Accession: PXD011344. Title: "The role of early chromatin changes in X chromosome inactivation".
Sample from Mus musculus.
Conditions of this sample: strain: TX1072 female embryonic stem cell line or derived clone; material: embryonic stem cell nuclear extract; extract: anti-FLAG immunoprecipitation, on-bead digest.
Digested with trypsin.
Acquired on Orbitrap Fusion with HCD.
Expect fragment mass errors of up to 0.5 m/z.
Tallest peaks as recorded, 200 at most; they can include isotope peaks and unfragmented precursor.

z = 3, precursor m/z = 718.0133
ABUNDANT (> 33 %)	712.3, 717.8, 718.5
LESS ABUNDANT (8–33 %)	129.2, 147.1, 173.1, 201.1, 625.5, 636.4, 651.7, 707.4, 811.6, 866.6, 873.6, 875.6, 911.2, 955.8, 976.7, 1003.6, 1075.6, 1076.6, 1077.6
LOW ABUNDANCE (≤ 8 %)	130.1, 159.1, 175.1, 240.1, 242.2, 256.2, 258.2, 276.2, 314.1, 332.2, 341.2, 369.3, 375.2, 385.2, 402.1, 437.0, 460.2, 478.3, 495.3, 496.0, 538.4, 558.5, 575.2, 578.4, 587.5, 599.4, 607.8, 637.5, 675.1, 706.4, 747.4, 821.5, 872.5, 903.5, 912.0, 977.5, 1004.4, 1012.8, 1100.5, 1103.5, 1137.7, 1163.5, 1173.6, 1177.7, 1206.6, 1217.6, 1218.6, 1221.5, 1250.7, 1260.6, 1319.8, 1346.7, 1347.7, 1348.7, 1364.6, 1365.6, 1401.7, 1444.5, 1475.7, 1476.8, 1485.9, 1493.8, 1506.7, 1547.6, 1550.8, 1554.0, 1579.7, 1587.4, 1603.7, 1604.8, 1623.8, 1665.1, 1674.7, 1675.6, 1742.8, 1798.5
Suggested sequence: EAMAQKEDMEERITTLEK (0.99)
PTMs: none; Molecular formula: C88H150N24O34S2; Mass error: -0.3 ppm; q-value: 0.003; Stretches of unproven order: E7-D8, M9-E10, E11-L16
Peak labels: y1-H2O (129.2), y1 (147.1), a2 (173.1), b2 (201.1), y2-H2O (258.2), y2 (276.2), b3-H2O (314.1), b3 (332.2), a4 (375.2), b4-H2O (385.2), y8++ (495.3), y15+++ (607.8), y10++ (625.5), y16+++ (651.7), y17+++ (675.1), parent-H2O+++ (712.3), y12++ (747.4), y13++ (811.6), y14-H2O++ (866.6), b15-H2O++ (873.6), y14++ (875.6), b8 (903.5), y15++ (911.2), y16++ (976.7), b17++ (1003.6), b10 (1163.5), y11-NH3 (1347.7), y11-NH3 isotope (1348.7)